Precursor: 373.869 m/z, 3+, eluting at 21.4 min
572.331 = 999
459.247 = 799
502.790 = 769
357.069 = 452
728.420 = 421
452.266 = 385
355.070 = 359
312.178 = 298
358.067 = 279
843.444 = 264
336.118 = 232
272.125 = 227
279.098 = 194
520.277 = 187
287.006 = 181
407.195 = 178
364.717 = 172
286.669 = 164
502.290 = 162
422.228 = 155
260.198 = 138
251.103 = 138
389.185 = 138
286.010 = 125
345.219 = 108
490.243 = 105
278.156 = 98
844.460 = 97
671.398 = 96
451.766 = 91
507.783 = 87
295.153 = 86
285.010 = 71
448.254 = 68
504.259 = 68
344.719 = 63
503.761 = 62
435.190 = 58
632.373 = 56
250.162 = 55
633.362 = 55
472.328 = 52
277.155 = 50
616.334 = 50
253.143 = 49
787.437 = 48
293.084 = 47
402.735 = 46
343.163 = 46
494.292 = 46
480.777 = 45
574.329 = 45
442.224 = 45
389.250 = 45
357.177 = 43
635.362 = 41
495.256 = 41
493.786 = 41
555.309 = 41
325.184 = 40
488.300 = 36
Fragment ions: 272.125 int(DGV), 277.155 b2, 278.156 y4-NH3^2, 286.669 y4^2, 295.153 y2-NH3, 312.178 y2, 336.118 int(YDG), 364.717 y6^2, 422.228 y7^2, 435.190 int(YDGV), 442.224 y3-NH3, 459.247 y3, 503.761 y8^2, 504.259 y8^2 isotope, 555.309 y4-NH3, 572.331 y4, 671.398 y5, 728.420 y6, 843.444 y7
Potential peptides:
1. LYDGVIFHR, probability 99%
Calculated mass: 1118.5873 Da; Matched intensity: 45%; Bond coverage: 7 of 8; Termini: one end was not made by the enzyme; Residues the ladder does not order: H8-R9

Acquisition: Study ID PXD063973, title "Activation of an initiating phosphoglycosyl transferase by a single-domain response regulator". The sample comes from Myxococcus xanthus DK 1622. Enzymatic digestion was performed using trypsin. Instrument and fragmentation method: Orbitrap Exploris 480, HCD.